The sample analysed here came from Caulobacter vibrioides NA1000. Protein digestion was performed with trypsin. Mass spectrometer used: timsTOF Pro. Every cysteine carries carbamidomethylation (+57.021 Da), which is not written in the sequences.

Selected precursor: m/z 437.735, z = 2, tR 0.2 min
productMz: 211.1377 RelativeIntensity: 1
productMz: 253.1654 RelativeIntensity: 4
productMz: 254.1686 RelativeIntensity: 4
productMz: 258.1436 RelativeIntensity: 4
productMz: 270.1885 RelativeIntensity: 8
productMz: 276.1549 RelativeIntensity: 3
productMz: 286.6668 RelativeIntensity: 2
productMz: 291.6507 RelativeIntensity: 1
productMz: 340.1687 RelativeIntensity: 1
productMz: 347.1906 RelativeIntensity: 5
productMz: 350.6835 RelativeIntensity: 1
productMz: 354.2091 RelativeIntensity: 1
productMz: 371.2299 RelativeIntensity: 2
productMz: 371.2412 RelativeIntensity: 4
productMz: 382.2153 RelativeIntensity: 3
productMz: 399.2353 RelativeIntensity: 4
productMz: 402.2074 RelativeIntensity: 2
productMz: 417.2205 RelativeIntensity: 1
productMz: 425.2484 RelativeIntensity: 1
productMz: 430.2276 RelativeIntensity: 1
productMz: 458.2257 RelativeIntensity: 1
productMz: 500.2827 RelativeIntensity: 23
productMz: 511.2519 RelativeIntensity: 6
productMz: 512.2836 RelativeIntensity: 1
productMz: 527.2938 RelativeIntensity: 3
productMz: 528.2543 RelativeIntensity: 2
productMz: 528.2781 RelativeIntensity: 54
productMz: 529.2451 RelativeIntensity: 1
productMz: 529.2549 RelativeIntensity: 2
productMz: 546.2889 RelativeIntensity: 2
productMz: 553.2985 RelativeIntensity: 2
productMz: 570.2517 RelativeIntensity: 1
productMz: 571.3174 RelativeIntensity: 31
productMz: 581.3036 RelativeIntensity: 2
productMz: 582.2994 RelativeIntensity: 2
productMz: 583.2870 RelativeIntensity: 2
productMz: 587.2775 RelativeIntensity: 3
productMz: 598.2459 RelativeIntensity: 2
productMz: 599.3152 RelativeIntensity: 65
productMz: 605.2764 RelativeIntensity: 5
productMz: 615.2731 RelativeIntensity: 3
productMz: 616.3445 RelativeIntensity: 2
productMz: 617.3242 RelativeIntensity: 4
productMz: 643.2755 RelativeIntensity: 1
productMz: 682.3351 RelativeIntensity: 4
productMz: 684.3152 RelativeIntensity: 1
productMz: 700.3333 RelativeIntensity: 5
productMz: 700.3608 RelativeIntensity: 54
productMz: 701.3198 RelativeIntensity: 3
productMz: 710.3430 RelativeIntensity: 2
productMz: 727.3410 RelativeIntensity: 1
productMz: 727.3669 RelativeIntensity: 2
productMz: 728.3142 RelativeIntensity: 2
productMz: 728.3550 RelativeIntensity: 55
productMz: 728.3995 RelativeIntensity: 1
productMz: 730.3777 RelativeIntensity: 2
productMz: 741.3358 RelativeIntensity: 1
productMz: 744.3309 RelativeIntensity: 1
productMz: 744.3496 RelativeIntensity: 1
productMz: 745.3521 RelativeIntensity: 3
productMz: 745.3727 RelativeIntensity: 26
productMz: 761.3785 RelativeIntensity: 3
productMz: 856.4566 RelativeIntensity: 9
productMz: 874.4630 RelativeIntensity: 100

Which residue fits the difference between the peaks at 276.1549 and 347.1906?
The two peaks differ by 71.0357; this matches alanine (A), residue mass 71.0371.

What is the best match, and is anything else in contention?
LREEAEK (prob. 0.95)

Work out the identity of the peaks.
[(276.1549, "y2"), (347.1906, "y3"), (605.2764, "y5"), (761.3785, "y6"), (270.1885, "b2"), (399.2353, "b3"), (528.2781, "b4"), (599.3152, "b5"), (728.3550, "b6"), (258.1436, "y2-H2O"), (458.2257, "y4-H2O"), (744.3496, "y6-NH3"), (253.1654, "b2-NH3"), (511.2519, "b4-NH3"), (581.3036, "b5-H2O"), (291.6507, "b5-NH3 2+"), (710.3430, "b6-H2O"), (371.2412, "a3"), (500.2827, "a4"), (571.3174, "a5"), (700.3608, "a6"), (874.4630, "parent")]

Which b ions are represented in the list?
b2, b3, b4, b5 and b6.

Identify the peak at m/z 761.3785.
The peak at m/z 761.3785 belongs to y6, i.e. the last 6 residues (REEAEK), charge 1+.